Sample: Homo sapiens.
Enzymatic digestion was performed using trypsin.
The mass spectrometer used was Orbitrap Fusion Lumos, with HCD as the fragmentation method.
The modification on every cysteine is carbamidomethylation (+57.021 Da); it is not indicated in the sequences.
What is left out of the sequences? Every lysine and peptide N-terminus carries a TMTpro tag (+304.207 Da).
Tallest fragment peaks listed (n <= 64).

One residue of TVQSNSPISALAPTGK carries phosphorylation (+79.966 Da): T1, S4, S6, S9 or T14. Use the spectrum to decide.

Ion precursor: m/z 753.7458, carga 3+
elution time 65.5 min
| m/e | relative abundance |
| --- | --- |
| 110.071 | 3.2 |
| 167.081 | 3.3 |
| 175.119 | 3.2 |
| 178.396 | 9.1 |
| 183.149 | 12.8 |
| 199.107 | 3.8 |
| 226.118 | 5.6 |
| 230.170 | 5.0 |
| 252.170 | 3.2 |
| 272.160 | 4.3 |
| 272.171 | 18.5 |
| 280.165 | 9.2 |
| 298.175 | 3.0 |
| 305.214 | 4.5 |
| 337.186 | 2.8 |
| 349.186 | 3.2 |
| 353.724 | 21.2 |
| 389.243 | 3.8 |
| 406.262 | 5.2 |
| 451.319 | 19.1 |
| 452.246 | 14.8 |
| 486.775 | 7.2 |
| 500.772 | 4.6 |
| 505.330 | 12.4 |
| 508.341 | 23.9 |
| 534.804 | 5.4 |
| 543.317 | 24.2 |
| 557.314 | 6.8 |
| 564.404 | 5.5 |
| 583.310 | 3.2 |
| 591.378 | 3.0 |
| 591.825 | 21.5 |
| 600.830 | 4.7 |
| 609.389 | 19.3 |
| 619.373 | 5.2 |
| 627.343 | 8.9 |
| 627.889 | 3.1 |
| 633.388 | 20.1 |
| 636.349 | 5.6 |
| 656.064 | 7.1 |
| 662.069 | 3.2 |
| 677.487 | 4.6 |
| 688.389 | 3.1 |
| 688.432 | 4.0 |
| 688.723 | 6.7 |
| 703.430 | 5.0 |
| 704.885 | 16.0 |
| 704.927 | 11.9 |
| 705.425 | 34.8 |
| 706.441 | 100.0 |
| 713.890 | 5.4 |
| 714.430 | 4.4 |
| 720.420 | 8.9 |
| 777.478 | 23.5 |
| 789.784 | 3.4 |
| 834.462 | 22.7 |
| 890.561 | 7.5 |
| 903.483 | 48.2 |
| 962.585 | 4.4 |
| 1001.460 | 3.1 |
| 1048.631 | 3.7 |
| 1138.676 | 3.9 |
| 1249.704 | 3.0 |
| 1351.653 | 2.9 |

A modification at S6 accounts for b4 at 720.420 and b5 at 834.462, whereas one at S4 does not. S6, not S9, is consistent with b6 at 1001.460 and y8 at 1048.631. The observation of b2 at 505.330, b3 at 633.388 and b5 at 834.462 is consistent with S6 and inconsistent with T1. The answer is S6, corresponding to TVQSNS[+79.9663]PISALAPTGK.

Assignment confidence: very high, 99%
Interpreted peaks: 451.319 = y1 | 508.341 = y2 | 609.389 = y3 | 706.441 = y4 | 353.724 = y4²⁺ | 777.478 = y5 | 389.243 = y5²⁺ | 890.561 = y6 | 1048.631 = y8 | 406.262 = b1 | 505.330 = b2 | 633.388 = b3 | 720.420 = b4 | 834.462 = b5 | 1001.460 = b6 | 591.378 = y3-H2O | 688.432 = y4-H2O | 903.483 = b6-H3PO4 | 1351.653 = b10-H2O | 199.107 = PT internal | 272.160 = ISA internal | 280.165 = PIS-H2O internal | 298.175 = PIS internal | 305.214 = tag ion